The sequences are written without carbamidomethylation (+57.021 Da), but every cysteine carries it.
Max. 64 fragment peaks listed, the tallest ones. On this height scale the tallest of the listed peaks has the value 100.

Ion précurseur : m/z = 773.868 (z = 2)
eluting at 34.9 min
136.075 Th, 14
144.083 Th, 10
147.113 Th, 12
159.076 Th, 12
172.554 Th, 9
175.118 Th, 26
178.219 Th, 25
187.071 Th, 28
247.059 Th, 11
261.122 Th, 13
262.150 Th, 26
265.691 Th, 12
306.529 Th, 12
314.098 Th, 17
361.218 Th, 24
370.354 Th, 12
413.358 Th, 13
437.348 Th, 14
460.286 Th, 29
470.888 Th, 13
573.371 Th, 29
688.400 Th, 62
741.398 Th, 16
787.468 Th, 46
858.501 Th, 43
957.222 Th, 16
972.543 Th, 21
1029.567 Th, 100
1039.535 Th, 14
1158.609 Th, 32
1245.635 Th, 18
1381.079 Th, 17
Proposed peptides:
* GEDSEGNAVDIVVSR [0.99]
PTMs: none
Matched intensity: 67%
Bond coverage: 13 of 14
Protein's organism: Flavobacterium johnsoniae
Order not fixed by the main ion series: G1-E2
Peak labels:
1029.567  y10
688.400  y6
787.468  y7
858.501  y8
1158.609  y11
573.371  y5
460.286  y4
187.071  b2
262.150  y2
175.118  y1
361.218  y3
972.543  y9
1245.635  y12
159.076  a2

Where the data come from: Sample organism: Flavobacterium johnsoniae UW101. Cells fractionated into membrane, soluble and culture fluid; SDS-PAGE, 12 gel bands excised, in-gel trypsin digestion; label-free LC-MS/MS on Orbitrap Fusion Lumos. The sample: strain: UW101; extract: SDS-PAGE gel bands, trypsin digest. The peptides result from digestion with trypsin. What were the spectra measured on? Orbitrap Fusion Lumos.